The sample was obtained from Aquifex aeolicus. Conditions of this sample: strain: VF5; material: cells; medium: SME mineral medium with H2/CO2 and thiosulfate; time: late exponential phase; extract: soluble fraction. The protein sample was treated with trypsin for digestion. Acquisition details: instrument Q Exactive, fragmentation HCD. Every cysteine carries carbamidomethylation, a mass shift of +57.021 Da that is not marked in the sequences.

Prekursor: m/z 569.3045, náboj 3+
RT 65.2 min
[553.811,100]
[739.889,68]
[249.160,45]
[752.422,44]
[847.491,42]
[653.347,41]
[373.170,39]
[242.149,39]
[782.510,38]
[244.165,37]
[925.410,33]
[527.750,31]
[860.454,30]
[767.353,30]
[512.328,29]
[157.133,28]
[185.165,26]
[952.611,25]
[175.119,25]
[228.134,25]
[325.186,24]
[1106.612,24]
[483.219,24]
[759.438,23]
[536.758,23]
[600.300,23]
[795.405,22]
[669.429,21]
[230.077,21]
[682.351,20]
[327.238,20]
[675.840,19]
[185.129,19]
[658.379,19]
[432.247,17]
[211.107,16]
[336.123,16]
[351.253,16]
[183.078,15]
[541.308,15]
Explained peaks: 653.35 y5, 752.42 y6, 1106.61 y9, 553.81 y9^2+, 675.84 y11^2+, 739.89 y12^2+, 228.13 b2, 600.30 b5, 432.25 y7-NH3^2+, 795.41 y13-NH3^2+, 211.11 b2-NH3, 373.17 int KED
Matches:
1. VQKEDPEKVYETLK	90%
Formula: C76H124N18O26 | Intensity explained: 38% | Protein match: Methylthioribose-1-phosphate isomerase (mtnA, O67879) | Location: 195-208 | Protein's organism: Aquifex aeolicus | Observed mass: 1704.892 Da